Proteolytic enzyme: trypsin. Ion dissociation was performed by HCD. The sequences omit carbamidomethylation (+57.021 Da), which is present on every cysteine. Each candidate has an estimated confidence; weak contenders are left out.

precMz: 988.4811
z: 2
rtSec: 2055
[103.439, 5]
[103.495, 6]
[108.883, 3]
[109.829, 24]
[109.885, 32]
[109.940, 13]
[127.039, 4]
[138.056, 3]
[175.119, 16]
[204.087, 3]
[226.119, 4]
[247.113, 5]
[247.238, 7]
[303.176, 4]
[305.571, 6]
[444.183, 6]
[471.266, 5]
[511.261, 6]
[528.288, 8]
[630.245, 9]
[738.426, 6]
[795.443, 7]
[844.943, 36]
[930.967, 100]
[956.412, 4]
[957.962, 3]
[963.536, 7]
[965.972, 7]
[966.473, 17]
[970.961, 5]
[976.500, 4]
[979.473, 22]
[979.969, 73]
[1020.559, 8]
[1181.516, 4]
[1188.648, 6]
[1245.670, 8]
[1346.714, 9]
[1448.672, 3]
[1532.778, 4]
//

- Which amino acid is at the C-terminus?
  R = arginine.

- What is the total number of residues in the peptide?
  Residue count: 22.

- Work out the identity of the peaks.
  m/z 175.12: y1
m/z 226.12: int. GPA
m/z 303.18: y3
m/z 444.18: b4
m/z 471.27: y5
m/z 511.26: y6-NH3
m/z 528.29: y6
m/z 630.25: b6
m/z 738.43: y8
m/z 795.44: y9
m/z 844.94: y19²⁺
m/z 930.97: y21²⁺
m/z 956.41: b10
m/z 963.54: y11
m/z 979.47: precursor-H2O²⁺
m/z 979.97: precursor-NH3²⁺
m/z 1020.56: y12
m/z 1181.52: b13
m/z 1188.65: y14
m/z 1245.67: y15
m/z 1346.71: y16
m/z 1448.67: b16
m/z 1532.78: y18

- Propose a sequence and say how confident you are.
  * N[Deamidated]GDRGETGPAGPAGPIGPAGAR (confidence 99%)

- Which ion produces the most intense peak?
  The signal at m/z 930.967 corresponds to y21²⁺, namely the last 21 residues (GDRGETGPAGPAGPIGPAGAR), charge 2+.

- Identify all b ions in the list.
  b4, b6, b10, b13 and b16.

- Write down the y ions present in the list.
  y1, y3, y5, y6, y8, y9, y11, y12, y14, y15, y16, y18, y19 and y21.